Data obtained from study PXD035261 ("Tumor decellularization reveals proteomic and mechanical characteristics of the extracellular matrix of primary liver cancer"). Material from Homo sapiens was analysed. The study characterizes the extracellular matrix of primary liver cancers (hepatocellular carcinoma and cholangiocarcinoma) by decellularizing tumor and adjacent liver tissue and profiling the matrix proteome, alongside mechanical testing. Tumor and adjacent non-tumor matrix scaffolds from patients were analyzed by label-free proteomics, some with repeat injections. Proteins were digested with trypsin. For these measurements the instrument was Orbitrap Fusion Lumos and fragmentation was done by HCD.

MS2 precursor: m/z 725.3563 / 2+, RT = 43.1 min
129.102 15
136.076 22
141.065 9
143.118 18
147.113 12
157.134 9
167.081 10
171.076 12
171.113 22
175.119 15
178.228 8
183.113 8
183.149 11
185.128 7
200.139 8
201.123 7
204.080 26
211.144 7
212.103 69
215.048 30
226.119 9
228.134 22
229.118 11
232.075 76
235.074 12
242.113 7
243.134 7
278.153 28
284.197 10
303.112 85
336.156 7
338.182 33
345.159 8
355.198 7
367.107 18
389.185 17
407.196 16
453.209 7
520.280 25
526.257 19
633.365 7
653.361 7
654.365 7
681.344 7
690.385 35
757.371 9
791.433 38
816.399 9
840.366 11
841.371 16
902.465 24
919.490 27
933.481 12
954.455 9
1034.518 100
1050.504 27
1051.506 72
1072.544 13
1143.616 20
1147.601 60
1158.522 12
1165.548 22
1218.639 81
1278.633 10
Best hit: AC[Carbamidomethyl]ALDQTGLLEMK
Confidence: very strong, 99%
Could also be: none found
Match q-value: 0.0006 | Neutral mass: 1448.698 Da | Residues the ladder does not order: A1-C2
Annotated peaks:
129.102 15 y1-H2O
136.076 22 n/a
141.065 9 n/a
143.118 18 int. GL-CO
147.113 12 y1
157.134 9 int. AL-CO
167.081 10 n/a
171.076 12 n/a
171.113 22 int. GL
175.119 15 n/a
178.228 8 n/a
183.113 8 n/a
183.149 11 n/a
185.128 7 int. AL
200.139 8 n/a
201.123 7 int. LD-CO
204.080 26 a2
211.144 7 n/a
212.103 69 n/a
215.048 30 n/a
226.119 9 n/a
228.134 22 n/a
229.118 11 int. LD
232.075 76 b2
235.074 12 n/a
242.113 7 n/a
243.134 7 int. LE
278.153 28 y2
284.197 10 int. GLL
303.112 85 b3
336.156 7 n/a
338.182 33 n/a
345.159 8 int. C[Carbamidomethyl]AL
355.198 7 n/a
367.107 18 n/a
389.185 17 y3-H2O
407.196 16 y3
453.209 7 n/a
520.280 25 y4
526.257 19 n/a
633.365 7 y5
653.361 7 n/a
654.365 7 n/a
681.344 7 n/a
690.385 35 y6
757.371 9 n/a
791.433 38 y7
816.399 9 n/a
840.366 11 n/a
841.371 16 n/a
902.465 24 y8-NH3
919.490 27 y8
933.481 12 n/a
954.455 9 n/a
1034.518 100 y9
1050.504 27 n/a
1051.506 72 n/a
1072.544 13 n/a
1143.616 20 n/a
1147.601 60 y10
1158.522 12 n/a
1165.548 22 n/a
1218.639 81 y11
1278.633 10 n/a